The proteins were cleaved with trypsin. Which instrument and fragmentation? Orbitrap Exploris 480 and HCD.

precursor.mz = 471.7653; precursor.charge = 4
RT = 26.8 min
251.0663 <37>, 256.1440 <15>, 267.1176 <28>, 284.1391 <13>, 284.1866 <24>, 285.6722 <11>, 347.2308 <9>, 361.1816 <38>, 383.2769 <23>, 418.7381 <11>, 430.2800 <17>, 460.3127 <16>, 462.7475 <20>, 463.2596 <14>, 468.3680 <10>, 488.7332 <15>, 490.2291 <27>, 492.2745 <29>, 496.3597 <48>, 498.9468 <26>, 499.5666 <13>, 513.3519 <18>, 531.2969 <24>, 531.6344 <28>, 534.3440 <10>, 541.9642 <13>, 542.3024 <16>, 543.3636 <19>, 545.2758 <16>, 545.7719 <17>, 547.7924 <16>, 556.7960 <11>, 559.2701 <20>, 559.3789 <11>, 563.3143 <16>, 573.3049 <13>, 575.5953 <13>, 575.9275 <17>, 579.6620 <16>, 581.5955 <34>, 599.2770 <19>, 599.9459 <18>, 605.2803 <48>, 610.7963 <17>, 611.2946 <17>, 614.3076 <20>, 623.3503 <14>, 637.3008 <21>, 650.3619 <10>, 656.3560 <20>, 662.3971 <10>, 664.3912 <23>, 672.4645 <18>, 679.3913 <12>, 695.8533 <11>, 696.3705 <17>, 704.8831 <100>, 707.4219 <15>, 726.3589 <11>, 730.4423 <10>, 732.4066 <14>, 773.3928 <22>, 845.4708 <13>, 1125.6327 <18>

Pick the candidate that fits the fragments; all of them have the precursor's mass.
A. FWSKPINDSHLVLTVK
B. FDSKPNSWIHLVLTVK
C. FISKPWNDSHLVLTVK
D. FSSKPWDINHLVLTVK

The answer is C. Looking at matched b and y ions, we get 7 for A, 5 for B, 10 for C and 5 for D.

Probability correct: 0.99
Labelled peaks: y3 at 347.2308; y4 at 460.3127; y14^3 at 541.9642; y14^3 isotope at 542.3024; y5 at 559.3789; y10^2 at 563.3143; y15^3 at 579.6620; y11^2 at 656.3560; y6 at 672.4645; y12-NH3^2 at 696.3705; y12^2 at 704.8831; y10 at 1125.6327